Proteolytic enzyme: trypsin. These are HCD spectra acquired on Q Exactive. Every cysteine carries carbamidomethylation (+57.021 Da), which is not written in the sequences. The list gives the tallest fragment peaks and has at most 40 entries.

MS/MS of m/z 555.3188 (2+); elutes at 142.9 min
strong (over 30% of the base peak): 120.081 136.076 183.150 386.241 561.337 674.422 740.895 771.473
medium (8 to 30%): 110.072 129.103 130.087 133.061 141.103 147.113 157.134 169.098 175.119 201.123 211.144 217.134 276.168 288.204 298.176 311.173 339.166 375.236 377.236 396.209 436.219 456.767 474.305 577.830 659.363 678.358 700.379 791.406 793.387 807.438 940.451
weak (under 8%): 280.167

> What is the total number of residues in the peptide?
Length: 10 residues.

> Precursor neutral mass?
Evaluating 2 × (m/z − 1.00728) gives 1108.623 Da.

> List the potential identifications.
{"(pyro)-QNLPLSVVTR": 0.99}

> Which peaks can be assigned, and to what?
175.119,y1
183.150,LP-CO internal
201.123,LS internal
211.144,LP internal
276.168,y2
280.167,PLS-H2O internal
298.176,PLS internal
311.173,a3
339.166,b3
375.236,y3
377.236,y7-H2O++
386.241,y7++
436.219,b4
474.305,y4
561.337,y5
674.422,y6
771.473,y7

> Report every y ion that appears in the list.
y1, y2, y3, y4, y5, y6 and y7.

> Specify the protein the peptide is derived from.
NOP14 nucleolar protein (NOP14, A0A8V0Z2J9, Gallus gallus), residues 683 to 692.

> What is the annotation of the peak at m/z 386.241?
At m/z 386.241 the ion is y7++, which denotes the last 7 residues (PLSVVTR), charge 2+.